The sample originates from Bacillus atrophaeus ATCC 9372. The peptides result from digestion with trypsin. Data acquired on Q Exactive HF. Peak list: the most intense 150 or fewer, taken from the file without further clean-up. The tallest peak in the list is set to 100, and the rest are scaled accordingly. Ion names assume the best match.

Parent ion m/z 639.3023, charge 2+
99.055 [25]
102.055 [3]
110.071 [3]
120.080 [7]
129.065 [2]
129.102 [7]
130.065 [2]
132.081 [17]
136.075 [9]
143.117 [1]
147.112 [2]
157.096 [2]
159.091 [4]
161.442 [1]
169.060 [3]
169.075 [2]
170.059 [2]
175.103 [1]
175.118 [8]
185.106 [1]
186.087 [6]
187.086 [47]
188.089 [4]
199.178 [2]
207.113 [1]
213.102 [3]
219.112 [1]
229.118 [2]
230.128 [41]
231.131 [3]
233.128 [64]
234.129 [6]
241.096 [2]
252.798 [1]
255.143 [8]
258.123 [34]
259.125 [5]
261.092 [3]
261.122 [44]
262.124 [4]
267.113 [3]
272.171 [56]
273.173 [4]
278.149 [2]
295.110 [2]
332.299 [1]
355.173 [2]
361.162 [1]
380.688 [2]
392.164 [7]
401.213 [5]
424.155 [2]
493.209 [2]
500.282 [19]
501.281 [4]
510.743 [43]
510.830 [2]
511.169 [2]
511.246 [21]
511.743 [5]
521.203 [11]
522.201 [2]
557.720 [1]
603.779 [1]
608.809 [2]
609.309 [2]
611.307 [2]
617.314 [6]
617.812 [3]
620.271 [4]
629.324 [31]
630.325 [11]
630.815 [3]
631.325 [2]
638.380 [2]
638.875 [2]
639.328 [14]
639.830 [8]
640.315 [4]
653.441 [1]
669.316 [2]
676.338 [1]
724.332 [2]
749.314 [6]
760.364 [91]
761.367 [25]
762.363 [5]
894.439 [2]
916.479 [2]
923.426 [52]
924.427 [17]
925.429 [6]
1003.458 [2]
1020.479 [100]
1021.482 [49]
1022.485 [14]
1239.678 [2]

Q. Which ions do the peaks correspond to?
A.
| m/z | ion |
|---|---|
| 175.118 | y1 +R |
| 272.171 | y2 +P |
| 401.213 | y3 +E |
| 500.282 | y4 +V |
| 629.324 | y5 +E |
| 760.364 | y6 +M |
| 380.688 | y6²⁺ |
| 923.426 | y7 +Y |
| 1020.479 | y8 +P |
| 510.743 | y8²⁺ |
| 603.779 | y9²⁺ +W |
| 258.123 | b2 +AW |
| 355.173 | b3 +P |
| 255.143 | y2-NH3 |
| 611.307 | y5-H2O |
| 1003.458 | y8-NH3 |
| 230.128 | a2 |
| 229.118 | int EV |
| 233.128 | int PY-CO |
| 261.092 | int ME |
| 261.122 | int PY |
| 267.113 | int YM-CO |
| 295.110 | int YM |
| 392.164 | int PYM |
| 424.155 | int YME |
| 521.203 | int PYME |
| 620.271 | int PYMEV |
| 749.314 | int PYMEVE |
| 102.055 | imm(E) |
| 136.075 | imm(Y) |
| 159.091 | imm(W) |
| 231.131 | a2 isotope |
| 234.129 | int PY-CO isotope |
| 259.125 | b2 isotope |
| 262.124 | int PY isotope |
| 273.173 | y2 isotope |
| 501.281 | y4 isotope |
| 511.246 | y8²⁺ isotope |
| 511.743 | y8²⁺ 2nd isotope |
| 630.325 | y5 isotope |
| 631.325 | y5 2nd isotope |
| 761.367 | y6 isotope |
| 924.427 | y7 isotope |
| 925.429 | y7 2nd isotope |
| 1021.482 | y8 isotope |
| 1022.485 | y8 2nd isotope |

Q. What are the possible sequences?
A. AWPYMEVEPR
Confidence in the match: 0.99

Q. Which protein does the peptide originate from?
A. Spore copper-dependent laccase (Outer coat) (BATR1942_00660, A0ABN3Z8T9), residues 239 to 248.